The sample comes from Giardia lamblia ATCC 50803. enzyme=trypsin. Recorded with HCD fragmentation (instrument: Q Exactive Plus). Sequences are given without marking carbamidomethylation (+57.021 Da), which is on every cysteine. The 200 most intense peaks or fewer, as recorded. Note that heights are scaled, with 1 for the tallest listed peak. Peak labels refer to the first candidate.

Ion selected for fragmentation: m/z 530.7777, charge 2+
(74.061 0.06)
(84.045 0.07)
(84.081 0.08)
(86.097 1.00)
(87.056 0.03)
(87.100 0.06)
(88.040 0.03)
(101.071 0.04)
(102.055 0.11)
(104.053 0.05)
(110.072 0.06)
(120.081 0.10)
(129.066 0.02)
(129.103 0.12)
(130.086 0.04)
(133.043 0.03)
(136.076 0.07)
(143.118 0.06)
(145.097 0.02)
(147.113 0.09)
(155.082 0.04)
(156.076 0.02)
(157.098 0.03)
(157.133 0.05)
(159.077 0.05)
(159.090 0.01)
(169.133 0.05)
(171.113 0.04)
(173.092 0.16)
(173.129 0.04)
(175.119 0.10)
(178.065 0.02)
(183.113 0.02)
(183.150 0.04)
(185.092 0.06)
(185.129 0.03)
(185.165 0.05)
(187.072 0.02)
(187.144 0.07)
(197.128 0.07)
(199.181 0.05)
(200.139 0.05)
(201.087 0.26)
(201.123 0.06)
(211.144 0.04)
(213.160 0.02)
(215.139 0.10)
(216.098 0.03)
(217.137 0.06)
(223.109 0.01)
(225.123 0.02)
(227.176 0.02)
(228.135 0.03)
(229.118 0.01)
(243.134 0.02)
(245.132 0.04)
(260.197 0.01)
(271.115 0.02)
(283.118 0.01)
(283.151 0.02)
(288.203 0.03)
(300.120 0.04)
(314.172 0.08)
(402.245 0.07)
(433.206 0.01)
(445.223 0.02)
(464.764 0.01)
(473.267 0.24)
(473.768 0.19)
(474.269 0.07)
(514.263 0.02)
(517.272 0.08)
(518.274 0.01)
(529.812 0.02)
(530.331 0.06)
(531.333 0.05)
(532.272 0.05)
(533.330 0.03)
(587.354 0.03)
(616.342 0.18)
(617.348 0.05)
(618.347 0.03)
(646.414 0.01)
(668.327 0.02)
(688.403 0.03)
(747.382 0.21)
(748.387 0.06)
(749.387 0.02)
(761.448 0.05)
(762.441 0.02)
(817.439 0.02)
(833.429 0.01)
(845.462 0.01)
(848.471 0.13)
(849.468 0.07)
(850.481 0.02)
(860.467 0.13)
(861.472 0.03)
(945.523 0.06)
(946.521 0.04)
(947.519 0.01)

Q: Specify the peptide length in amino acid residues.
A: Length: 9 residues.

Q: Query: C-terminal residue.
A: R, that is, arginine.

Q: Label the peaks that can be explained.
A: 86.097 imm. L/I | 201.087 b(2) | 747.382 y(6) | 616.342 y(5) | 173.092 a(2) | 860.467 y(7) | 102.055 imm. E | 175.119 y(1) | 215.139 internal-EI-28 | 517.272 y(4) | 314.172 b(3) | 84.045 imm. E-18 | 402.245 y(3) | 748.387 y(6) 13C | 217.137 internal-IM-28 | 87.100 imm. L/I 13C | 200.139 internal-NL-28 | 104.053 imm. M | 617.348 y(5) 13C | 245.132 internal-IM | 88.040 imm. D | 861.472 y(7) 13C | 87.056 imm. N | 618.347 y(5) 13C2 | 288.203 y(2) | 228.135 internal-NL | 243.134 internal-EI | 749.387 y(6) 13C2 | 225.123 internal-EI-18 | 518.274 y(4) 13C

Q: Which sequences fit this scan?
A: AEIMVDNLR, probability 99%

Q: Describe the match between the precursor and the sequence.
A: Taking 530.7764 as the calculated m/z, the error equals +2.4 ppm.

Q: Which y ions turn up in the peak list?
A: y1, y2, y3, y4, y5, y6 and y7.